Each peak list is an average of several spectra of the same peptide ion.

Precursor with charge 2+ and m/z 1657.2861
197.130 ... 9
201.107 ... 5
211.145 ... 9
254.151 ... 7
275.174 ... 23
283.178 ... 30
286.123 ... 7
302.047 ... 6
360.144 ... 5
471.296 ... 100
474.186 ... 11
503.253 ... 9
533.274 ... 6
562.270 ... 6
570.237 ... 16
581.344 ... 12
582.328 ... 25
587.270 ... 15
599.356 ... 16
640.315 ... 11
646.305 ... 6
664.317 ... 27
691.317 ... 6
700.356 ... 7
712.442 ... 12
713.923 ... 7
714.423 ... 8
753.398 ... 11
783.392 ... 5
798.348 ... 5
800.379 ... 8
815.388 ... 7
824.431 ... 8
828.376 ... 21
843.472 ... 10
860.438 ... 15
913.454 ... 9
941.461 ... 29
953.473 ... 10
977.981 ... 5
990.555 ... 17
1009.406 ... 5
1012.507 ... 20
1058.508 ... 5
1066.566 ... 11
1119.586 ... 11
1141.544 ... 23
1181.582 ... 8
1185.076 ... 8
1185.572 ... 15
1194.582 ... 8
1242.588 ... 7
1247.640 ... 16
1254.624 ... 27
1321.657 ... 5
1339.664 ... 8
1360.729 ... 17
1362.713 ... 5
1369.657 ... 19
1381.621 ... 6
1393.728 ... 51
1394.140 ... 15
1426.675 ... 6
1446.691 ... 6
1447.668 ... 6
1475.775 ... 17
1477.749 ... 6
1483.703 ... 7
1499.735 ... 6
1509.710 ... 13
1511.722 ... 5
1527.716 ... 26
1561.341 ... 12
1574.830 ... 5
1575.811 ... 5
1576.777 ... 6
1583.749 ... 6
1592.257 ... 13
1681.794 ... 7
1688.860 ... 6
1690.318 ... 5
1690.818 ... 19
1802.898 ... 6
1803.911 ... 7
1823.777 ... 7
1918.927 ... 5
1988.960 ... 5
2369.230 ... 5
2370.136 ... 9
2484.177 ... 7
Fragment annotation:
471.296 → y5
582.328 → y6-17
275.174 → y3
1360.729 → y12
1475.775 → y13
990.555 → y9
1247.640 → y11
599.356 → y6
1185.572 → y22(2+) M+1
712.442 → y7
1119.586 → y10
843.472 → y8
197.130 → b2
1185.076 → y22(2+)
254.151 → internal PVG
1803.911 → y16 M+1
1688.860 → y15
1802.898 → y16
1447.668 → b14-64
1574.830 → y14
1511.722 → b14
1988.960 → y18
1575.811 → y14 M+1
Top candidate: VPM(ox)M(ox)NIINGGEHADNNVDIQEFMIQPVGAK 95%
Formula: C141H225N39O47S3
Calculated monoisotopic mass: 3312.5577 Da
Intensity explained: 32%
Bonds covered: 16 of 29
Protein match: Enolase (eno, P0A6P9)
Protein's organism: Escherichia coli
Order not shown by the fragments: V1-P2, M3-N8, G9-H12, A13-D14, P26-V27, G28-K30

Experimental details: organism=Escherichia coli. Frag. method: HCD.